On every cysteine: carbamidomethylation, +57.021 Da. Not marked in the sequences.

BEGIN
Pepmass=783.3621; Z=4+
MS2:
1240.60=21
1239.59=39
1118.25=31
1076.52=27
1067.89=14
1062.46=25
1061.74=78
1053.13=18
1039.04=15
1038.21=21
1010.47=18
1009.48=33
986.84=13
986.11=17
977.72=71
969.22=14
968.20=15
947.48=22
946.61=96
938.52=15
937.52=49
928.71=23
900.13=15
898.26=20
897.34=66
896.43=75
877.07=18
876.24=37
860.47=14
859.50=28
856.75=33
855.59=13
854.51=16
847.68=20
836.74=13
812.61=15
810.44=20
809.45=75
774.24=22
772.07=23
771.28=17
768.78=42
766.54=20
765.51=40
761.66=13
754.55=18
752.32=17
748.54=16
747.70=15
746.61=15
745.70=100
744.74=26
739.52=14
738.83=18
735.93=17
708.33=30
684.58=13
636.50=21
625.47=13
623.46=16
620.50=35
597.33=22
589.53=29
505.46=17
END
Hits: {"KSELFQDDIYPDTASDQPAISGEDWFR": "90%"}
Matched intensity: 41%
Cleavages seen: 8 of 26
Measured neutral mass: 3129.419 Da
Peak labels: y8++ = 505.46 | y10++ = 589.53 | b10++ = 620.50 | y5 = 752.32 | y13++ = 754.55 | y6 = 809.45 | y6 isotope = 810.44 | b14++ = 812.61 | y7 = 896.43 | y17++ = 946.61 | b17++ = 977.72 | y8 = 1009.48 | y8 isotope = 1010.47 | b19++ = 1061.74 | y9-H2O = 1062.46 | b9 = 1076.52 | b20++ = 1118.25 | b10 = 1239.59 | b10 isotope = 1240.60

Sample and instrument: The specimen is from Magallana gigas. The sample: material: gill mitochondria; extract: phosphoprotein-enriched mitochondrial proteins. Protease for the digest: trypsin. The fragment scans are low resolution (about ±0.5 m/z).